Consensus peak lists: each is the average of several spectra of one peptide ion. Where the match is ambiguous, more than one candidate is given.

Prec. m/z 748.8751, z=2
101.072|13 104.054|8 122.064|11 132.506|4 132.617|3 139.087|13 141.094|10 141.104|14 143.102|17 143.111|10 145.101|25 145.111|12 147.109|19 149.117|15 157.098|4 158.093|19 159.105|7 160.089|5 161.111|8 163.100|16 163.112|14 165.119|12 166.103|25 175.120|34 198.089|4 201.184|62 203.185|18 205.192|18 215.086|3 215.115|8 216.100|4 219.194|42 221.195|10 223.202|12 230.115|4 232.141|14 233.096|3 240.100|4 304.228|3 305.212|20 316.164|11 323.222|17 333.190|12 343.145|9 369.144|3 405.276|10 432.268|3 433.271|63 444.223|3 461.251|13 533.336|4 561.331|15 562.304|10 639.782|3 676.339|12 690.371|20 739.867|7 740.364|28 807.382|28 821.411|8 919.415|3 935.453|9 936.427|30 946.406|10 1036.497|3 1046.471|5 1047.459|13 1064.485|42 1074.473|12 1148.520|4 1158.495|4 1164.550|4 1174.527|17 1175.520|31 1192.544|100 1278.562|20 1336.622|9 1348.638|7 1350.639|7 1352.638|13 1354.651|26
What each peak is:
101.072,imm Q
104.054,imm M
158.093,y1-NH3
175.120,y1
215.115,y2-NH3
232.141,y2
305.212,intact tag
316.164,y3-NH3
333.190,y3
405.276,a1
433.271,b1
444.223,y4-NH3
461.251,y4
533.336,a2
561.331,b2
562.304,y5
676.339,y6
690.371,b3
739.867,precursor-H2O^2+
740.364,precursor-NH3^2+
807.382,y7
821.411,b4
919.415,y8-NH3
935.453,b5
936.427,y8
1036.497,b6
1046.471,y9-H2O
1047.459,y9-NH3
1064.485,y9
1164.550,b7
Possible identities:
#1 (+304.21)-QQEMNTQTGR - 99%
Modified residues: an iTRAQ 8-plex tag on the N-terminus
Chemical formula: C52[13C]7H101N20[15N]O22S
From protein: D-aminoacyl-tRNA deacylase (dtd, P0A6M4)
Residues: 115-124

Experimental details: The sample was prepared from Escherichia coli. Acquired with HCD fragmentation.